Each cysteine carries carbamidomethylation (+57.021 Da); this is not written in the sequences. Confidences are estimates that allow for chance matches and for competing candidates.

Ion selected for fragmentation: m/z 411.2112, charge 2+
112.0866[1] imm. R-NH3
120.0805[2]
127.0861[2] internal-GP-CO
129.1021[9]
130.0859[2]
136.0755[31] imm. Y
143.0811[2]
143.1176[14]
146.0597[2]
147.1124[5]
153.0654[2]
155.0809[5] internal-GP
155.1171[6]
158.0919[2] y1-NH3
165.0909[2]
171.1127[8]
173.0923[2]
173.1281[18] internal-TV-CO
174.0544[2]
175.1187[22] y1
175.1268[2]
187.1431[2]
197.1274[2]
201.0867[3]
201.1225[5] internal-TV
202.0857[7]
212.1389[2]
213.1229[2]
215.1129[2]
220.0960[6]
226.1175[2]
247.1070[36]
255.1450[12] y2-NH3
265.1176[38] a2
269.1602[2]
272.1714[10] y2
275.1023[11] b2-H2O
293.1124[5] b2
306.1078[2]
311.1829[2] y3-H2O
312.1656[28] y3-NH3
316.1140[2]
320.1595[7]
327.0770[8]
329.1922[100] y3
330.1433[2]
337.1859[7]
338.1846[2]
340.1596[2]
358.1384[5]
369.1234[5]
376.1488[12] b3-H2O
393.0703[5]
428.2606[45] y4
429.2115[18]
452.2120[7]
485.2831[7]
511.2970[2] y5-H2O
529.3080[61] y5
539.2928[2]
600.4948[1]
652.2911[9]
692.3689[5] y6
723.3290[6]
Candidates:
1. EYTVGPR | 0.99
Formula: C36H56N10O12
Calculated monoisotopic mass: 820.4079 Da
Precursor error: -0.1 ppm
Matched intensity: 66%
Bond coverage: 6 of 6
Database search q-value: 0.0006
Measured neutral mass: 820.408 Da

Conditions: Proteolytic enzyme: trypsin. The mass spectrometer used for acquisition was Orbitrap Fusion Lumos.